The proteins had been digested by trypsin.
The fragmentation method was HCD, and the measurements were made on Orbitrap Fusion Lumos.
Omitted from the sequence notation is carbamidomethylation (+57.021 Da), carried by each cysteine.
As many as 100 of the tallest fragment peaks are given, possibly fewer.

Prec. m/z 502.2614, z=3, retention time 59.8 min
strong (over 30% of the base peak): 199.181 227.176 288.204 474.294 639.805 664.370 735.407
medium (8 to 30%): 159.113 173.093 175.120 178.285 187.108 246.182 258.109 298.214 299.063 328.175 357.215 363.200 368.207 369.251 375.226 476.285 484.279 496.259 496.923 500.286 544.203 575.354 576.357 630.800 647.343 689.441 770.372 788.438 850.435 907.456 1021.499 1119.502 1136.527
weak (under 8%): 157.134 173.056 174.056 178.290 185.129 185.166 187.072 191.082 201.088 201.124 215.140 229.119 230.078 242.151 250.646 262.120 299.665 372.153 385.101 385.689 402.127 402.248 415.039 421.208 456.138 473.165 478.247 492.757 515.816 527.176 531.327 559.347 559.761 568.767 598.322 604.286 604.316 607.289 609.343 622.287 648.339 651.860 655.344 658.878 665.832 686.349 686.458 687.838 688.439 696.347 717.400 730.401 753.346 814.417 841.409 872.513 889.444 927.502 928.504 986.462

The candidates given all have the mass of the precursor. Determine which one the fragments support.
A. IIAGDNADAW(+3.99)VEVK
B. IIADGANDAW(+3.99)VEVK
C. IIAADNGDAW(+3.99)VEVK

(C)
Count of matched b and y ions: 15 for A, 15 for B and 22 for C.

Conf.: 0.90
Matched peaks:
199.181 → a2
735.407 → y6
227.176 → b2
639.805 → y12^2
664.370 → y5
474.294 → y4
375.226 → y3
630.800 → y12-H2O^2
907.456 → y8
246.182 → y2
850.435 → y7
770.372 → b8
484.279 → b5
496.259 → prec-H2O^3
1136.527 → y10
357.215 → y3-H2O
298.214 → b3
1119.502 → y10-NH3
258.109 → internal-AAD
368.207 → y6^2
1021.499 → y9
369.251 → b4
647.343 → y5-NH3
655.344 → b7
696.347 → y13^2
841.409 → b9
753.346 → b8-NH3
598.322 → b6
187.072 → internal-AD
568.767 → y10^2
687.838 → y13-NH3^2
262.120 → internal-AW(+3.99)
229.119 → internal-VE
604.286 → y11^2
230.078 → internal-DN
185.129 → internal-IA
157.134 → internal-IA-CO
372.153 → internal-AADN
717.400 → y6-H2O
889.444 → y8-H2O
559.761 → y10-H2O^2
173.056 → internal-GD
402.127 → internal-DNGD
201.124 → internal-VE-CO